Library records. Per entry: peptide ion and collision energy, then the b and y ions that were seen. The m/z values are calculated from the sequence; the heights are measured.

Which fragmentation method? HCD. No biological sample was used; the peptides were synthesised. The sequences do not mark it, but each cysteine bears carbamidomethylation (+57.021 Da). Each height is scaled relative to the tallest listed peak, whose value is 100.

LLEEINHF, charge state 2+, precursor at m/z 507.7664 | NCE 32
788.357(100) "y6",
303.145(68) "y2",
227.175(48) "b2",
417.188(44) "y3",
901.441(35) "y7",
659.315(31) "y5",
530.272(21) "y4",
356.218(4) "b3",
485.261(3) "b4",
265.640(2) "y4^2+",
451.224(2) "y7^2+",
166.086(1) "y1"

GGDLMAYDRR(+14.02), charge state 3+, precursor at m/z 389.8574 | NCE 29
413.205(100) "y6^2+",
189.135(64) "y1",
469.747(62) "y7^2+",
347.685(42) "y5^2+",
173.121(40) "y2^2+",
527.261(37) "y8^2+",
115.050(22) "b2",
230.077(16) "b3",
345.236(14) "y2",
312.167(5) "y4^2+",
460.263(2) "y3",
555.772(2) "y9^2+"

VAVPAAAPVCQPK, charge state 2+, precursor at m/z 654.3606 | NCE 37
728.376(100) "y6",
171.113(51) "b2",
870.450(35) "y8",
1038.540(28) "y10",
799.413(27) "y7",
941.487(25) "y9",
244.166(23) "y2",
532.255(20) "y4",
519.774(8) "y10^2+",
364.692(7) "y6^2+",
270.181(5) "b3",
372.224(4) "y3",
631.323(4) "y5",
147.113(3) "y1",
400.210(1) "y7^2+"

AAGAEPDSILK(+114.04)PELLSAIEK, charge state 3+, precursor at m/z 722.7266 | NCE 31
999.572(100) "y9",
883.999(36) "y15^2+",
500.290(22) "y9^2+",
200.103(18) "b3",
271.140(15) "b4",
143.081(14) "b2",
621.359(14) "y10^2+",
400.183(11) "b5",
1241.710(11) "y10",
547.309(10) "y5",
660.393(10) "y6",
773.477(9) "y7",
1012.549(9) "y18^2+",
1354.794(7) "y11",
812.378(6) "b9",
902.519(6) "y8",
925.463(6) "b10",
276.155(4) "y2",
677.901(4) "y11^2+",
948.520(4) "y16^2+",
147.113(3) "y1",
389.239(3) "y3",
460.277(3) "y4",
1167.600(3) "b11",
699.294(2) "b8",
777.959(2) "y13^2+",
584.304(1) "b11^2+",
734.443(1) "y12^2+"

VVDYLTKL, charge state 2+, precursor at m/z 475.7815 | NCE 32
752.419(100) "y6",
260.197(67) "y2",
361.245(64) "y3",
199.144(52) "b2",
851.487(35) "y7",
637.392(31) "y5",
474.329(28) "y4",
314.171(24) "b3",
132.102(21) "y1",
819.461(4) "b7",
410.234(3) "b7^2+",
477.234(3) "b4"

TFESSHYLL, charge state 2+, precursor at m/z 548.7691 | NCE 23
848.415(100) "y7",
249.123(55) "b2",
719.372(27) "y6",
965.436(24) "b8",
852.352(21) "b7",
132.102(14) "y1",
426.680(14) "b7^2+",
483.222(12) "b8^2+",
378.166(10) "b3",
498.245(9) "y8^2+",
995.483(7) "y8",
245.186(6) "y2",
689.289(6) "b6",
632.340(5) "y5",
545.308(4) "y4",
424.711(2) "y7^2+",
465.198(2) "b4",
345.148(1) "b6^2+",
408.249(1) "y3"

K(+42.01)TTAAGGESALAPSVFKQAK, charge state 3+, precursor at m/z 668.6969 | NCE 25
866.965(100) "y18^2+",
904.525(54) "y8",
745.404(38) "y15^2+",
780.923(37) "y16^2+",
816.441(30) "y17^2+",
452.766(29) "y8^2+",
272.160(27) "b2",
917.489(21) "y19^2+",
515.264(16) "b11^2+",
975.562(16) "y9",
916.437(13) "b10",
488.285(11) "y9^2+",
458.722(9) "b10^2+",
373.208(8) "b3",
1088.646(6) "y10",
444.245(5) "b4",
423.204(4) "b9^2+",
544.827(4) "y10^2+",
550.783(4) "b12^2+",
716.893(4) "y14^2+",
758.368(4) "b8",
621.372(3) "y5",
623.861(3) "y12^2+",
845.400(3) "b9",
346.208(2) "y3",
474.303(2) "y4",
572.304(2) "b6",
807.472(2) "y7",
1029.521(2) "b11",
1100.558(2) "b12",
1159.683(2) "y11",
1246.715(2) "y12",
147.113(1) "y1",
580.345(1) "y11^2+",
720.440(1) "y6"

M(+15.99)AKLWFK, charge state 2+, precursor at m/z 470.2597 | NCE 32
147.113(100) "y1",
593.345(94) "y4",
294.181(81) "y2",
480.261(55) "y3",
721.440(53) "y5",
646.338(39) "b5",
460.259(32) "b4",
792.477(29) "y6",
219.080(26) "b2",
361.223(17) "y5^2+",
396.742(16) "y6^2+",
793.407(16) "b6",
347.175(14) "b3",
297.176(9) "y4^2+",
323.673(5) "b5^2+"